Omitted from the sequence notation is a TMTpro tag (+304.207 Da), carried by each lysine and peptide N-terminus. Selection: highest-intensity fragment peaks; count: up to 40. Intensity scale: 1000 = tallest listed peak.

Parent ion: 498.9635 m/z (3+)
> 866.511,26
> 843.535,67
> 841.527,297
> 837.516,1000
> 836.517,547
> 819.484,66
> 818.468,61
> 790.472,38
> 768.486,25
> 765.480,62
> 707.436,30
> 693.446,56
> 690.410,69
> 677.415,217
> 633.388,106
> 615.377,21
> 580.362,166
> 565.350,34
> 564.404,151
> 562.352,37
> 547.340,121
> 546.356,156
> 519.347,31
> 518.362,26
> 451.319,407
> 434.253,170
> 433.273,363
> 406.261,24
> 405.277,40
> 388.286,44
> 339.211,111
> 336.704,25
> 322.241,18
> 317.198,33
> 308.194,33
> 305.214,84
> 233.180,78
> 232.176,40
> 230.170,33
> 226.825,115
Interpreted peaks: 451.319: y1; 433.273: b1; 677.415: y3; 580.362: y2; 546.356: b2; 339.211: y3^2; 633.388: b3; 305.214: cleaved tag; 690.410: b4; 818.468: b5; 405.277: a1; 790.472: a5; 562.352: y2-H2O; 518.362: a2; 615.377: b3-H2O
Putative peptide: QLSGQPEK
ID confidence: almost certain, 99%
Runners-up: none close
Modified residues: only the fixed ones | Elemental formula: C53[13C]14H113N13[15N]4O20 | Intensity explained: 38% | Backbone bonds with an ion: 7 of 7 | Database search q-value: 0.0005 | Order not fixed by the main ion series: none

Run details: Proteins were digested with trypsin. The experiment used Orbitrap Fusion Lumos as its mass spectrometer.